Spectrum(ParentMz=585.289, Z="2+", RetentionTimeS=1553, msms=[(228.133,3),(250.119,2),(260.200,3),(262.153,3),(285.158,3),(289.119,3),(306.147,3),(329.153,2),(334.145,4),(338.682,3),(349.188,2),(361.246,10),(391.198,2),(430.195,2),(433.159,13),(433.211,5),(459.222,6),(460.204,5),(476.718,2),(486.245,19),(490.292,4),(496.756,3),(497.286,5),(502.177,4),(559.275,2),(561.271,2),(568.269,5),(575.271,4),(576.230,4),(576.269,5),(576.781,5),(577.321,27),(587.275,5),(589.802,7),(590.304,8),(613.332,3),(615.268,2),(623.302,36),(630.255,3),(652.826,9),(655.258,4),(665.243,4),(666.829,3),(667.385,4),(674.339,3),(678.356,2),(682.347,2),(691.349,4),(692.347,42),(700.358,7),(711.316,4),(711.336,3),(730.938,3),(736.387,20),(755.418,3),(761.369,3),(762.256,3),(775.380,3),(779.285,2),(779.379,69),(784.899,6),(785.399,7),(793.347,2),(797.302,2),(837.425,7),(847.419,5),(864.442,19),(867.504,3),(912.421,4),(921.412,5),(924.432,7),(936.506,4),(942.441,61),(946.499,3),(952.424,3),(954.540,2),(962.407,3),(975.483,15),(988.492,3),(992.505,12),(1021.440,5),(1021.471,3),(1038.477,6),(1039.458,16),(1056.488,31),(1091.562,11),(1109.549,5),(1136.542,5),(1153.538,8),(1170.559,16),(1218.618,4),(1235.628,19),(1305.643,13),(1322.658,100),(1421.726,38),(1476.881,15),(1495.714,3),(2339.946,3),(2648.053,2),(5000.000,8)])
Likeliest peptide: LNYSDSETIK
Posterior probability: 0.99
Not ruled out: n/a
Modified residues: none | Intensity explained: 34%
Fragment ions: y(2) 260.200, y(3) 361.246, y(4) 490.292, y(5) 577.321, y(6) 692.347, y(7) 779.379, y(8) 942.441, y(9) 1056.488, b(2) 228.133, b(3) 391.198, y(6)-H2O 674.339, y(7)-H2O 761.369, y(8)-H2O 924.432, y(9)-H2O 1038.477, y(9)-NH3 1039.458, b(5)-NH3 576.230, precursor-NH3++ 576.781, internal DSET 433.159

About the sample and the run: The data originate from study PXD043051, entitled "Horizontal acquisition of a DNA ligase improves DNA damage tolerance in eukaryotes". Derived from Adineta vaga. Conditions of this sample: material: whole animal soluble protein extract. The peptides come from proteins digested with trypsin. MS used: timsTOF Pro.